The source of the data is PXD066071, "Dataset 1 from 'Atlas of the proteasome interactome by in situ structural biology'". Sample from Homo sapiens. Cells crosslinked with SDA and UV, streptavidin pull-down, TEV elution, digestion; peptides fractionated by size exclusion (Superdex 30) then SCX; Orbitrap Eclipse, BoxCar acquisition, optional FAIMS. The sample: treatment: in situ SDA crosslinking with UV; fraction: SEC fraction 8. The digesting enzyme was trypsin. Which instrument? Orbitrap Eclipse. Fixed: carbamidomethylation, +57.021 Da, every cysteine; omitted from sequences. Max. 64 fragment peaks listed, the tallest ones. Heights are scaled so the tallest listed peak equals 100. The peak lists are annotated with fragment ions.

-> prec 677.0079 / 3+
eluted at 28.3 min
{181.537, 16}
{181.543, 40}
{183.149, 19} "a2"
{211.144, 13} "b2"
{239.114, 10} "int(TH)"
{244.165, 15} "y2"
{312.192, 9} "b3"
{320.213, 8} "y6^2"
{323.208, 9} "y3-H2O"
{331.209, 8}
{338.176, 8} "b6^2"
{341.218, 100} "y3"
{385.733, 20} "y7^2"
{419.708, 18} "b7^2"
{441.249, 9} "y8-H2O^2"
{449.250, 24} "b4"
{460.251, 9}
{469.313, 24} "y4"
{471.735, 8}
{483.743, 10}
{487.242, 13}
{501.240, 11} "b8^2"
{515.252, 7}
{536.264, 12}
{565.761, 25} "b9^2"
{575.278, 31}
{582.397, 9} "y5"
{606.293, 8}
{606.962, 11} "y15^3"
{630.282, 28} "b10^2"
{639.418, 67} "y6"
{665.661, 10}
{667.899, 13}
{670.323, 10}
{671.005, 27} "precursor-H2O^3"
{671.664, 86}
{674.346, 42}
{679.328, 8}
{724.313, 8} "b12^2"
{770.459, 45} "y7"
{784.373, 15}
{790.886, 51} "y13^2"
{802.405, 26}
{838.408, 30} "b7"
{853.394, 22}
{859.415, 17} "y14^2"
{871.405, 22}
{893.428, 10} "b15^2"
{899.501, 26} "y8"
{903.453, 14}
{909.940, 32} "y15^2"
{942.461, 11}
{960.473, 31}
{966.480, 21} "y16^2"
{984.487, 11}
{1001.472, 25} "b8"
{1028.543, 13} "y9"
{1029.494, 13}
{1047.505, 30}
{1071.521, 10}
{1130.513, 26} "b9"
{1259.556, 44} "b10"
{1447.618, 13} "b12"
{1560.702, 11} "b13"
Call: PLTHPEYYEEMGIKPPK [99%]
PTMs: none; Source protein: 26S proteasome regulatory subunit 4 (PSMC1, P62191); Species: Homo sapiens